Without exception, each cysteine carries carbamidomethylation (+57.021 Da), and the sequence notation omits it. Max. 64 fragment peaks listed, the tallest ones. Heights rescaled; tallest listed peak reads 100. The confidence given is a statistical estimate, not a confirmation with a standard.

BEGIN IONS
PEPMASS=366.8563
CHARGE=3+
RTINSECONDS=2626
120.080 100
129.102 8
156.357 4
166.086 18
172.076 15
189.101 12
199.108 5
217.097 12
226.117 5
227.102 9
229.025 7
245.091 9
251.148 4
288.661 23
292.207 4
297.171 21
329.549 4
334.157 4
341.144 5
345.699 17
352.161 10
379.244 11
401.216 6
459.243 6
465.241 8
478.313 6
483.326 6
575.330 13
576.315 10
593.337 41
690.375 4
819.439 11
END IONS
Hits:
* KLHVDPENF: 99%
Mods: none
Formula: C50H75N13O15
Theoretical neutral mass: 1097.5506 Da
Precursor mass error: -3.2 ppm
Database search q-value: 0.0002
Observed mass: 1097.547 Da
Interpreted peaks: imm F at 120.080; y1 at 166.086; int PE-CO at 199.108; int PE at 227.102; int LH at 251.148; b5-NH3++ at 288.661; b5++ at 297.171; int PEN at 341.144; b6++ at 345.699; int HVD at 352.161; b3 at 379.244; b7-H2O++ at 401.216; int LHVD at 465.241; b4 at 478.313; b5-H2O at 575.330; b5-NH3 at 576.315; b5 at 593.337; b7 at 819.439

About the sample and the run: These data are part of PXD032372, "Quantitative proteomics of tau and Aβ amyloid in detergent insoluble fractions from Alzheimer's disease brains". Derived from Homo sapiens. Recorded for this sample: material: frontal cortex; clinical group: Alzheimer's disease. Digestion was done with Lys-N. Mass spectrometer: Orbitrap Eclipse. Fragmentation method: HCD.